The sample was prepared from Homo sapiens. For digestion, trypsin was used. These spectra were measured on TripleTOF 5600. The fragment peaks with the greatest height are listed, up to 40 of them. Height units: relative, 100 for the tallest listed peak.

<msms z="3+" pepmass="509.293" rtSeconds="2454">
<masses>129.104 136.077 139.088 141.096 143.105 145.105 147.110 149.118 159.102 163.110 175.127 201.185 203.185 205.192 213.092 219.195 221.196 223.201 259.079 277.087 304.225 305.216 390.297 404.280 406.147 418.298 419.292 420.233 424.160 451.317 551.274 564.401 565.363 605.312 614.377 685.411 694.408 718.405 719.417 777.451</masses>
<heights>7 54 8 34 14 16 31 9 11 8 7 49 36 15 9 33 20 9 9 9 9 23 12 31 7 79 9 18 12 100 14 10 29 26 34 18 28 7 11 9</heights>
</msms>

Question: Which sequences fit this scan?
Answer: (itraq8)-LFEM(ox)AYK(itraq8) (prob. 90%)

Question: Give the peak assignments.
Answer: 451.317 y1, 614.377 y2, 685.411 y3, 418.298 b1, 565.363 b2, 694.408 b3, 390.297 a1, 277.087 internal EM(ox), 136.077 imm. Y

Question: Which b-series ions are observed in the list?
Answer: b1, b2 and b3.

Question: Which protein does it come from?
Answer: Stress-70 protein, mitochondrial (HSPA9, P38646), residues 647 to 653.

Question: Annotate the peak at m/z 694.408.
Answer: m/z: 694.408 | Ion: b3 | Description: the first 3 residues (LFE), charge 1+